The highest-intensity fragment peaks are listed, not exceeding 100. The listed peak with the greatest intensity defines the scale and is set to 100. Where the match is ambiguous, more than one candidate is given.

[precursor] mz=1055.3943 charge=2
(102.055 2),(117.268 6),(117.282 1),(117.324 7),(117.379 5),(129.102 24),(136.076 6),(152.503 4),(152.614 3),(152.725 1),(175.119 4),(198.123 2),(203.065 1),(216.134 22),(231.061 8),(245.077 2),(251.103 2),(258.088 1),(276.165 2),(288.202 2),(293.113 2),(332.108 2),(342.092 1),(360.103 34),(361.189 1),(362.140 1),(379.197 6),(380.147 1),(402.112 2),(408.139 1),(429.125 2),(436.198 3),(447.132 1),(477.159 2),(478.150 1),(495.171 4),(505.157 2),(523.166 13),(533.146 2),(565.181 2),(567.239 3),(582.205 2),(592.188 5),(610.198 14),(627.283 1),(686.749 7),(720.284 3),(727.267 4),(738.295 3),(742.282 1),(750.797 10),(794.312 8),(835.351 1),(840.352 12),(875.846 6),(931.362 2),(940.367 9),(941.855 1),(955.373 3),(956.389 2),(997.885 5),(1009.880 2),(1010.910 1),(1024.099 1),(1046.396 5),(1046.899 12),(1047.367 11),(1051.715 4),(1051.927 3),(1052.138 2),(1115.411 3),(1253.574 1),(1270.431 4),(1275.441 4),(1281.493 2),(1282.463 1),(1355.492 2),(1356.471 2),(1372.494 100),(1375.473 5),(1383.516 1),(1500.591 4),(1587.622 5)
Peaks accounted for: y1+ = 175.119 | y2+ = 276.165 | y3+ = 436.198 | y4+ = 567.239 | y5+ = 727.267 | y6+ = 840.352 | y7+ = 955.373 | y8+ = 1115.411 | y9+ = 1275.441 | y10+ = 1372.494 | y10++ = 686.749 | y11+ = 1500.591 | y11++ = 750.797 | y12+ = 1587.622 | y12++ = 794.312 | y13++ = 875.846 | y14++ = 940.367 | y15++ = 997.885 | b2+ = 231.061 | b3+ = 360.103 | b4+ = 523.166 | b5+ = 610.198 | b6+ = 738.295 | b7+ = 835.351 | b10+ = 1270.431 | b11+ = 1383.516 | y11-NH3++ = 742.282 | y14-H2O++ = 931.362 | b3-H2O+ = 342.092 | b4-H2O+ = 505.157 | b5-H2O+ = 592.188 | b6-H2O+ = 720.284 | a2+ = 203.065 | a3+ = 332.108 | a4+ = 495.171 | a5+ = 582.205 | prec-H2O++ = 1046.396 | internal SK-H2O = 198.123 | internal SK = 216.134 | internal DE = 245.077 | internal YS = 251.103 | internal PC[+57.0215] = 258.088 | internal EY = 293.113 | internal YSK-H2O = 361.189 | internal YSK = 379.197 | internal EYS = 380.147 | internal DEY = 408.139 | internal PC[+57.0215]C[+57.0215]D = 533.146 | imm. E = 102.055 | imm. Y = 136.076 | prec-H2O++ M+1 = 1046.899
What it could be:
* DDEYSKPC[+57.0215]C[+57.0215]DLC[+57.0215]MC[+57.0215]TR: confident, 99%
PTMs: carbamidomethylation on C8, carbamidomethylation on C9, carbamidomethylation on C12 and carbamidomethylation on C14; Monoisotopic mass: 2108.7730 Da; Precursor error: +0.5 ppm; Share of listed intensity explained: 77%; Backbone bonds with an ion: 15 of 15; Specificity: one end was not made by the enzyme; Order not fixed by the main ion series: none

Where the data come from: Experimental condition: material: tempeh; extract: SDS lysate, S-Trap tryptic peptides. The peptides result from digestion with trypsin. The instrument in this experiment was Orbitrap Exploris 480; ions were fragmented by HCD.